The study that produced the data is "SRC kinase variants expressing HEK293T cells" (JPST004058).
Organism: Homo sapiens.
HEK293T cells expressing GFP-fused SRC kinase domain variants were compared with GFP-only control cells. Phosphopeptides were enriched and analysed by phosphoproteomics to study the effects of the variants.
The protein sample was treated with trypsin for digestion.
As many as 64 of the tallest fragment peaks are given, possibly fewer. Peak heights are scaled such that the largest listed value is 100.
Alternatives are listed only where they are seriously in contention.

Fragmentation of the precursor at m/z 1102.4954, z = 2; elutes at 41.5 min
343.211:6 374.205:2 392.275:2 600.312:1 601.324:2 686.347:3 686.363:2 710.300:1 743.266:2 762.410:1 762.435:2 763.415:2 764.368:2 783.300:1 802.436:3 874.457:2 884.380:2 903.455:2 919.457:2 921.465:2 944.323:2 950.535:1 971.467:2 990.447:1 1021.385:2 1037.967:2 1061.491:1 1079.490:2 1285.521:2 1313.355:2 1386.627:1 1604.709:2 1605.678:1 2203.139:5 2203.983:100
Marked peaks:
* 2203.983 = precursor
* 343.211 = y3
* 686.347 = y6
* 884.380 = y14^2
* 919.457 = b8
* 1285.521 = y10
* 1037.967 = y17^2
* 1604.709 = y13
* 1079.490 = b9
* 600.312 = b5
* 1061.491 = b9-18
Top hit: EPPLYYGVC[Carbamidomethyl]PVY[Phospho]EDVPAR
Posterior probability: 0.90
Mods: carbamidomethylation on C9 and phosphorylation on Y12; Chemical formula: C98H143N22O32PS; Theoretical neutral mass: 2202.9697 Da; Precursor mass error: +3.0 ppm; Backbone bonds with an ion: 7 of 17; Source protein: Ankyrin repeat and LEM domain-containing protein 2 (ANKLE2, Q86XL3); Organism: Homo sapiens; Observed mass: 2202.976 Da; Order taken from the database: P2-L4, Y6-V8, P10-Y12, E13-V15, P16-R18